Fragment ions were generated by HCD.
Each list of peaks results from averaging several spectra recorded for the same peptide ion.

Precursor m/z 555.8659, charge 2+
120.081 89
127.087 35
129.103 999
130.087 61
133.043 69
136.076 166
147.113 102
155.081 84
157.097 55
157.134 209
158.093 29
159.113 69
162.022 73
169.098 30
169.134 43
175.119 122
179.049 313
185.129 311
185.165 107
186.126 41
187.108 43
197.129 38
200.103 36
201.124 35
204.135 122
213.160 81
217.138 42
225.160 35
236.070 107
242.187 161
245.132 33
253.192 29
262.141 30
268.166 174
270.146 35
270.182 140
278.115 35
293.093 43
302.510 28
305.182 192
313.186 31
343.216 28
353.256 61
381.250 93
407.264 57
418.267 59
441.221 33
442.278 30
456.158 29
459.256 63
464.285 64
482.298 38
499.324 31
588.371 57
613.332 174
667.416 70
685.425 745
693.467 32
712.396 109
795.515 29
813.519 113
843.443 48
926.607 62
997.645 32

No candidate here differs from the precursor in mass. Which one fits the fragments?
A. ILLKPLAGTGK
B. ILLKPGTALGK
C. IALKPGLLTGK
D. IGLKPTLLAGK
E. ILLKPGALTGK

Which one? C, IALKPGLLTGK.

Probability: 0.99
Fragment matches:
* 129.10 = y_1-18
* 130.09 = y_1-17
* 147.11 = y_1
* 157.13 = a_2
* 185.13 = b_2
* 186.13 = y_2-18
* 187.11 = y_2-17
* 204.14 = y_2
* 268.17 = internal PGL
* 305.18 = y_3
* 343.22 = y_7(2+)
* 381.25 = internal PGLL
* 407.26 = y_8(2+)
* 418.27 = y_4
* 482.30 = internal PGLLT
* 499.32 = y_10(2+)
* 588.37 = y_6
* 667.42 = y_7-18
* 685.43 = y_7
* 693.47 = b_7
* 795.52 = y_8-18
* 813.52 = y_8
* 926.61 = y_9
* 997.65 = y_10